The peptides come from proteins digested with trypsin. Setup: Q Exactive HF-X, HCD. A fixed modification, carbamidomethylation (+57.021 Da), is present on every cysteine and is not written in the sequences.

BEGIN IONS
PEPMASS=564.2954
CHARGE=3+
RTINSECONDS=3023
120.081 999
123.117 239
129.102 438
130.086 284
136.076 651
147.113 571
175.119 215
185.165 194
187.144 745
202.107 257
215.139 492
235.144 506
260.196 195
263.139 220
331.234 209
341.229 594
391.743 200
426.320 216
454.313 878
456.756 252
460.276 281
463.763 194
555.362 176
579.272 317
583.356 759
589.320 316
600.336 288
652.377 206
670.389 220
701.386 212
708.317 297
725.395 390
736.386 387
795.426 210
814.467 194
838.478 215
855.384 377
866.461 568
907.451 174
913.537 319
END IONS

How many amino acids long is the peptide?
Residues: 15.

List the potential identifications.
- RALLESNGNFEEAIK (prob. 99%)

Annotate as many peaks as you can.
{"120.081": "imm. F", "454.313": "b4", "583.356": "b5", "341.229": "b3", "147.113": "y1", "129.102": "y1-H2O", "736.386": "y6", "589.320": "y5", "130.086": "y1-NH3", "460.276": "y4", "670.389": "b6", "426.320": "a4", "331.234": "y3", "652.377": "b6-H2O", "260.196": "y2", "555.362": "a5", "907.451": "y8"}
Probably co-isolated: TIVLTPEQVK/2 at m/z 564.34, with b2 215.139, y5 600.336, y6 701.386, y7 814.467, y8 913.537